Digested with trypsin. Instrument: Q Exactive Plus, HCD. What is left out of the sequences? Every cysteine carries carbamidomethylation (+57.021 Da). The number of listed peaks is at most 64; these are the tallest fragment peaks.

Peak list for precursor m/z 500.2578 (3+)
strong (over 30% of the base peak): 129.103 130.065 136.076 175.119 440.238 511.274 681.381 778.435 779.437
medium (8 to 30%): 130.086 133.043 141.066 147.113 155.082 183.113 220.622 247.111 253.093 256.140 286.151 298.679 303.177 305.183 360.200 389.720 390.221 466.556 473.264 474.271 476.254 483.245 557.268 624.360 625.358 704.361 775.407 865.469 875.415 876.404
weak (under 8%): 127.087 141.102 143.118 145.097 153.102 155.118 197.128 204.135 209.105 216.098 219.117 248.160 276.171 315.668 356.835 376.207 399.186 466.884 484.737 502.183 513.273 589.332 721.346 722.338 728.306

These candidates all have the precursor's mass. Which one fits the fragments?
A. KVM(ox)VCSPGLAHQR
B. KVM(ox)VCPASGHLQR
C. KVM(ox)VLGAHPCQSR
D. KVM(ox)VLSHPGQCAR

Choice A, KVM(ox)VCSPGLAHQR.

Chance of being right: 0.99
Fragment annotation:
| m/z | ion |
|---|---|
| 133.043 | Imm-C(cam) |
| 175.119 | y1 |
| 220.622 | y3++ |
| 256.140 | y4++ |
| 286.151 | y2-NH3 |
| 303.177 | y2 |
| 389.720 | y7++ |
| 440.238 | y3 |
| 474.271 | b4 |
| 511.274 | y4 |
| 624.360 | y5 |
| 681.381 | y6 |
| 721.346 | b6 |
| 778.435 | y7 |
| 865.469 | y8 |
| 875.415 | b8 |